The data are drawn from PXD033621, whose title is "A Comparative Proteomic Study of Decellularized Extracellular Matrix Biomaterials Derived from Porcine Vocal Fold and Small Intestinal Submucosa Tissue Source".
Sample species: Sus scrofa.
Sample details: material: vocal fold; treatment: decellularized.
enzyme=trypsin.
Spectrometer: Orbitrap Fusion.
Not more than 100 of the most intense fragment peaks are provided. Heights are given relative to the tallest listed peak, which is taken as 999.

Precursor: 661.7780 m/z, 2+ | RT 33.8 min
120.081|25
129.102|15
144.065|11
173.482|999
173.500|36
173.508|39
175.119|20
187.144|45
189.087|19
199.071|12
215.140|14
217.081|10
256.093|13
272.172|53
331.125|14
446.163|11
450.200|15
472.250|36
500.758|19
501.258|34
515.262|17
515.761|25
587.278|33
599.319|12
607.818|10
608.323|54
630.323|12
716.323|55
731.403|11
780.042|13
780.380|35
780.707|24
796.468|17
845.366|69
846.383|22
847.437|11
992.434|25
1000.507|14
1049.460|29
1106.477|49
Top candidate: DTGGFEEDAEPR
Posterior probability: 0.99
Monoisotopic mass: 1321.5422 Da; Backbone bonds with an ion: 9 of 11; Neutral mass: 1321.541 Da; Order taken from the database: D1-T2, A9-E10
What each peak is: 120.081 = immonium F, 175.119 = y1, 189.087 = a2, 199.071 = b2-H2O, 217.081 = b2, 256.093 = b3-H2O, 272.172 = y2, 331.125 = b4, 472.250 = y4, 587.278 = y5, 716.323 = y6, 845.366 = y7, 992.434 = y8, 1049.460 = y9, 1106.477 = y10